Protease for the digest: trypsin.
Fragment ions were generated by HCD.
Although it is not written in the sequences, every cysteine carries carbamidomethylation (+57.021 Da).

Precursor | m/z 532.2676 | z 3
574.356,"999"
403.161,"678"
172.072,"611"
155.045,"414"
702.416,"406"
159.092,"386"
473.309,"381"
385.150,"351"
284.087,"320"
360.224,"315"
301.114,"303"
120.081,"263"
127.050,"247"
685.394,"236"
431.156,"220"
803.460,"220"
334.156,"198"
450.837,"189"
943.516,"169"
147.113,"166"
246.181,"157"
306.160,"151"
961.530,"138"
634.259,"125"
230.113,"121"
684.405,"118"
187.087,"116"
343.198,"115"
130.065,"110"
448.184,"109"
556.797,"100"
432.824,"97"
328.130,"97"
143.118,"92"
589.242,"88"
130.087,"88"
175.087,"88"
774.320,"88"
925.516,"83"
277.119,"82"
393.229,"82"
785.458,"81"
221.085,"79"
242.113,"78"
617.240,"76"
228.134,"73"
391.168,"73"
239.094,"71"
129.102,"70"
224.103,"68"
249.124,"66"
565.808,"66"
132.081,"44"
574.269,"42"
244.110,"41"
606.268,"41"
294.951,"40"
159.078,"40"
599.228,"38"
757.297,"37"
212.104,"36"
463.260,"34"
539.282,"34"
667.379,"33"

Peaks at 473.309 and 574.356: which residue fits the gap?
The spacing comes out at 101.047. That corresponds to threonine (T), residue mass 101.048.

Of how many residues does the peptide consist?
Number of residues: 14.

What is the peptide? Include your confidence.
{"GNEFWGTTQTLNVK": "99%"}

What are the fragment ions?
147.11: y1
246.18: y2
360.22: y3
473.31: y4
574.36: y5
702.42: y6
803.46: y7
961.53: y9
172.07: b2
301.11: b3
448.18: b4
634.26: b5
129.10: y1-H2O
130.09: y1-NH3
343.20: y3-NH3
684.41: y6-H2O
685.39: y6-NH3
785.46: y7-H2O
393.23: y7-H2O++
943.52: y9-H2O
155.05: b2-NH3
284.09: b3-NH3
431.16: b4-NH3
617.24: b5-NH3
774.32: b7-H2O
606.27: a5
159.08: internal GT
212.10: internal TQ-H2O
228.13: internal LN
230.11: internal TQ
244.11: internal WG
249.12: internal EF-CO
277.12: internal EF
306.16: internal FW-CO
334.16: internal FW
120.08: Imm-F
159.09: Imm-W

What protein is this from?
Cytoplasmic dynein 2 intermediate chain 1 (DYNC2I1, Q8WVS4), residues 854 to 867.

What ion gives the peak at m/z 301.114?
m/z 301.114 corresponds to b3, i.e. the first 3 residues (GNE), charge 1+.

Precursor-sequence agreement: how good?
Error in ppm: +1.4 (calculated m/z 532.2669).

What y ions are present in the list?
y1, y2, y3, y4, y5, y6, y7 and y9.